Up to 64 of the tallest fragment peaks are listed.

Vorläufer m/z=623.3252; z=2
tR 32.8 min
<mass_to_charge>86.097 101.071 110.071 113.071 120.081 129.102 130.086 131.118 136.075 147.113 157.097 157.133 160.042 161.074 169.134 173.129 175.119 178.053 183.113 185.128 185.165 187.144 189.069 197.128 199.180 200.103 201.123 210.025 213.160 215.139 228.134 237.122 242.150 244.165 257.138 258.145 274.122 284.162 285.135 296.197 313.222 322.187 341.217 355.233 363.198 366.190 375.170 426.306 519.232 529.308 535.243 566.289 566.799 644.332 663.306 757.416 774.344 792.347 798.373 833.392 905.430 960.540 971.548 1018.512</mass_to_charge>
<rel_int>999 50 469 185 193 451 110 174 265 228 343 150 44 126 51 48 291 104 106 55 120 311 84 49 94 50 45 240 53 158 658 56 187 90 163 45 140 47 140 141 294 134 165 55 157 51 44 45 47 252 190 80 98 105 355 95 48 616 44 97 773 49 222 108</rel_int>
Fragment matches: {"86.097": "imm(L/I)", "101.071": "imm(Q)", "129.102": "a2", "157.097": "b2", "157.133": "int AI-CO", "175.119": "y1", "185.128": "int AI", "228.134": "b3", "242.150": "int GAI", "313.222": "a4", "341.217": "b4", "355.233": "int GAIL", "363.198": "y3", "535.243": "y5", "663.306": "y6", "774.344": "y7-H2O", "792.347": "y7", "905.430": "y8", "1018.512": "y9"}
Hits:
1. VGAILEQGDTSR	0.99
Modified residues: none
Calculated mass: 1244.6361 Da
Precursor error: -0.2 ppm
Intensity explained: 52%
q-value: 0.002
Precursor neutral mass: 1244.636 Da
Termini: one end was not made by the enzyme

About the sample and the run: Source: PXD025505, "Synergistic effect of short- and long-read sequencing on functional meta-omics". Experimental condition: organism: human gut metagenome; material: feces; clinical group: healthy; extract: protein fraction from sequential DNA/RNA/protein extraction, in-gel tryptic digest. The peptides come from proteins digested with trypsin. Analysis was carried out on Q Exactive HF.